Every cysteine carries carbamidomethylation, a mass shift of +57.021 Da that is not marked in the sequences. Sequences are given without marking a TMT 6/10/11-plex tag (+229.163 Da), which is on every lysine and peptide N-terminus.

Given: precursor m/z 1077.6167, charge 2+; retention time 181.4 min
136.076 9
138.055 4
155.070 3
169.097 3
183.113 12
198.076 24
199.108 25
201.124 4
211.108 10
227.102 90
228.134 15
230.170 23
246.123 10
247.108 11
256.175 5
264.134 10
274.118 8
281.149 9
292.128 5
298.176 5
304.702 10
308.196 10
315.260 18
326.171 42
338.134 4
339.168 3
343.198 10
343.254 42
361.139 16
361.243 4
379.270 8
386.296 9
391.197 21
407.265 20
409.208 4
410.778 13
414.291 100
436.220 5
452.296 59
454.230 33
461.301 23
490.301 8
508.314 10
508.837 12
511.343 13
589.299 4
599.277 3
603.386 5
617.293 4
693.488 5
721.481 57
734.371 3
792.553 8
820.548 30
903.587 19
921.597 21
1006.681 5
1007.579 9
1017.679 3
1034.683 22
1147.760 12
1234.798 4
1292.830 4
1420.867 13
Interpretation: LAPPLVTLLSGEPEVQYV
Match confidence: 0.99
Modifications: only the fixed ones
Chemical formula: C98[13C]4H165N20[15N]O29
Calculated monoisotopic mass: 2153.2187 Da
Mass error: +0.1 ppm
Intensity explained: 56%
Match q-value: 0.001
Protein match: AP-2 complex subunit beta (AP2B1, P63010)
Protein positions: 284-301
Species: Homo sapiens
Peptide ends: one end was not made by the enzyme
Residues whose order the peaks leave open: P4-L5, G11-E12, P13-V15, Y17-V18
Marked peaks: imm(Y) at 136.08; cleaved tag at 230.17; y2 at 281.15; PPL internal at 308.20; a1 at 315.26; PEV internal at 326.17; b1 at 343.25; a2 at 386.30; y3-H2O at 391.20; PPLV internal at 407.27; y3 at 409.21; b2 at 414.29; PEVQ internal at 454.23; PPLVT internal at 508.31; b3 at 511.34; PEVQY internal at 617.29; a5 at 693.49; b5 at 721.48; y6 at 734.37; a6 at 792.55; b6 at 820.55; b7-H2O at 903.59; b7 at 921.60; a8 at 1006.68; b8 at 1034.68; b9 at 1147.76; b10 at 1234.80; b12 at 1420.87

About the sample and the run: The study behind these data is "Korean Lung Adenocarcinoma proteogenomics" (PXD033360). Origin (species): Homo sapiens. Experimental condition: material: lung tissue; clinical group: never-smoker lung adenocarcinoma without EGFR or ALK alteration; extract: tryptic peptides, high-pH reversed-phase fraction, global proteome; fraction: 19. Cleaved with trypsin. The fragmentation method was HCD, and the measurements were made on Q Exactive.